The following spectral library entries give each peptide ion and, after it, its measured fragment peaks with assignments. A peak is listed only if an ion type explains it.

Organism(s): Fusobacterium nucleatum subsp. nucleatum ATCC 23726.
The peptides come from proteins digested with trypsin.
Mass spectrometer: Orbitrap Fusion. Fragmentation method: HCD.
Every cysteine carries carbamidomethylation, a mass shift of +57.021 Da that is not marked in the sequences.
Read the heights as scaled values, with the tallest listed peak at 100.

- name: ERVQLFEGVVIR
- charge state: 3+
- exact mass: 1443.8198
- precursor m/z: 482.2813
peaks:
175.119: 41 <y1>
185.165: 51 <int(VI-CO)>
213.160: 17 <int(VI)>
228.135: 19 <int(VQ)>
256.166: 12 <int(GVV)>
271.177: 19 <y2-NH3>
288.204: 24 <y2>
384.236: 13 <int(RVQ)>
387.272: 49 <y3>
485.284: 16 <a4>
486.341: 11 <y4>
513.279: 80 <b4>
521.273: 36 <b9-NH3++>
543.363: 100 <y5>
598.368: 87 <a5>
626.363: 73 <b5>
654.395: 24 <y6-H2O>
672.405: 77 <y6>
745.437: 24 <a6>
773.432: 20 <b6>
819.474: 19 <y7>
959.495: 13 <b8>
$$$$
Match confidence: very high, 99%

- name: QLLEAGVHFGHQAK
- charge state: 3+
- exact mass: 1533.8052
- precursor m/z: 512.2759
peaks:
129.102: 100 <y1-H2O>
130.086: 34 <y1-NH3>
147.113: 55 <y1>
201.124: 26 <y2-NH3>
214.155: 70 <a2>
218.150: 47 <y2>
224.140: 50 <b2-H2O>
328.199: 26 <y3-H2O>
329.183: 38 <y3-NH3>
412.713: 83 <y7++>
526.276: 60 <y10++>
540.291: 64 <y5>
581.794: 33 <y11-H2O++>
590.799: 31 <y11++>
594.327: 69 <b6-H2O>
687.360: 97 <y6>
693.395: 39 <b7-H2O>
824.420: 65 <y7>
$$$$
Match confidence: very high, 99%

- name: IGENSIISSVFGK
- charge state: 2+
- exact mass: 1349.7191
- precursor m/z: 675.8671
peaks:
120.081: 100 <immonium F>
129.102: 40 <y1-H2O>
130.086: 17 <y1-NH3>
143.118: 18 <a2>
147.113: 38 <y1>
171.113: 36 <b2>
204.135: 28 <y2>
300.156: 15 <b3>
351.203: 52 <y3>
450.272: 14 <y4>
537.304: 15 <y5>
624.336: 52 <y6>
737.420: 53 <y7>
850.504: 18 <y8>
937.531: 14 <y9>
$$$$
Match confidence: very high, 99%

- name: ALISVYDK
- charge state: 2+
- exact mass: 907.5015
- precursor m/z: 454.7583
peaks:
129.102: 26 <y1-H2O>
130.086: 16 <y1-NH3>
136.076: 28 <immonium Y>
147.113: 39 <y1>
157.134: 100 <a2>
159.113: 17 <int(SV-CO)>
183.113: 6 <int(IS-H2O)>
185.129: 32 <b2>
187.108: 14 <int(SV)>
201.124: 13 <int(IS)>
244.130: 7 <y2-H2O>
262.140: 48 <y2>
279.098: 9 <int(YD)>
378.167: 5 <int(VYD)>
425.204: 59 <y3>
524.273: 15 <y4>
611.305: 41 <y5>
724.389: 18 <y6>
$$$$
Match confidence: very high, 99%